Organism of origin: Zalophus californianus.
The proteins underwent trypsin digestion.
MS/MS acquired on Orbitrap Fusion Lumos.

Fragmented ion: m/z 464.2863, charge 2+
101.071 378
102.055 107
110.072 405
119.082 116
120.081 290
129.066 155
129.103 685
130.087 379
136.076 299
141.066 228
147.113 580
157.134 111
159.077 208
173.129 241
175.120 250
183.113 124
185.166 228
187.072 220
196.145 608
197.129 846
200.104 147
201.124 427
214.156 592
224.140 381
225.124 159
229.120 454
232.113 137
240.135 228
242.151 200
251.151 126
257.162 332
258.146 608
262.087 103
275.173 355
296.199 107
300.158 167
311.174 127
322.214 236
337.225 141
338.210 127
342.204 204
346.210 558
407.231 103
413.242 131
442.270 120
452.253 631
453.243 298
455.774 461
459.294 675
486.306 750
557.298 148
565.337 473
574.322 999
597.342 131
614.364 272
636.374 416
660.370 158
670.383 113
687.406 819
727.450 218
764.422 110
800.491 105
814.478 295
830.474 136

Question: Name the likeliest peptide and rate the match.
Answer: {"LSIQPLTR": "99%"}

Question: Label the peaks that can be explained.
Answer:
  101.07 imm. Q
  173.13 a2
  175.12 y1
  183.11 b2-18
  201.12 b2
  296.20 b3-18
  442.27 b4
  455.77 prec-17^2+
  486.31 y4
  597.34 y5-17
  614.36 y5
  727.45 y6
  814.48 y7
Another precursor seems to contribute: QLLDLAQK (2+), giving y1 147.11, b2 242.15, y2 275.17, y3 346.21, y4 459.29, y5 574.32, y6 687.41, y7 800.49